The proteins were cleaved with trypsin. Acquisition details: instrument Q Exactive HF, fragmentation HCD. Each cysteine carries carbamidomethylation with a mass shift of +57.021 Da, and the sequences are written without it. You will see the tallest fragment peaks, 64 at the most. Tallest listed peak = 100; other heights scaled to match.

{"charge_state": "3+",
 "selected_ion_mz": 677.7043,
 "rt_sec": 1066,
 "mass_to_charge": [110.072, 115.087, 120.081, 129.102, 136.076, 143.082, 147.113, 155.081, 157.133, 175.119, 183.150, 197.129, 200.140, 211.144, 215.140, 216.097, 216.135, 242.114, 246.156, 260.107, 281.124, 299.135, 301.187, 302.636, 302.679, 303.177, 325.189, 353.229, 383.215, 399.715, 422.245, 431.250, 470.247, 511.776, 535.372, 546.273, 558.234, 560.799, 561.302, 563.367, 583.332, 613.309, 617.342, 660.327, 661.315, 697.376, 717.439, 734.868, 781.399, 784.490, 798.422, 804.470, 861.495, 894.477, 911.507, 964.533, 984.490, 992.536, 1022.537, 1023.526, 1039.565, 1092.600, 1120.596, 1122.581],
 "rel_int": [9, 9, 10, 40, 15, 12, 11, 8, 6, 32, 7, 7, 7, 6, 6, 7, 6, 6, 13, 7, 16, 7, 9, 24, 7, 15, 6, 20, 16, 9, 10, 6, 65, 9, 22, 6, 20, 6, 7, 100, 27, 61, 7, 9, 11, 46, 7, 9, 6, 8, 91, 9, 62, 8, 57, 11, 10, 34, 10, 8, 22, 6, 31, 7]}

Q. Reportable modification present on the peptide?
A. No, none.

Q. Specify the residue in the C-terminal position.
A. R, arginine.

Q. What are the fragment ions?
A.
m/z 563.367: b5
m/z 798.422: y7
m/z 470.247: y4
m/z 861.495: b9
m/z 911.507: y8
m/z 697.376: y6
m/z 992.536: b10
m/z 175.119: y1
m/z 1120.596: b11
m/z 583.332: y5
m/z 535.372: a5
m/z 1039.565: y9
m/z 353.229: b3
m/z 558.234: PGSGMQ internal
m/z 383.215: y3
m/z 246.156: y2
m/z 422.245: b9-H2O 2+
m/z 1022.537: y9-NH3
m/z 511.776: y9-NH3 2+
m/z 734.868: y14 2+
m/z 110.072: H immonium
m/z 399.715: y7 2+
m/z 804.470: b8
m/z 155.081: PG internal
m/z 894.477: y8-NH3
m/z 717.439: b7
m/z 216.097: TN internal
m/z 183.150: PI-CO internal
m/z 617.342: b12 2+
m/z 561.302: b11 2+ iso1
m/z 299.135: PGSG internal
m/z 197.129: PV internal
m/z 260.107: MQ internal
m/z 781.399: y7-NH3
m/z 1092.600: a11
m/z 560.799: b11 2+
m/z 211.144: PI internal
m/z 242.114: PGS internal
m/z 431.250: b9 2+
m/z 215.140: LT internal

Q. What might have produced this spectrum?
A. RPVPIPGSGMQLTNISHAR 0.99

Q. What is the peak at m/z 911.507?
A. Ion y8 is the peak at m/z 911.507: the last 8 residues (LTNISHAR), charge 1+.

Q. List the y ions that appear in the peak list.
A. y1, y2, y3, y4, y5, y6, y7, y8, y9 and y14.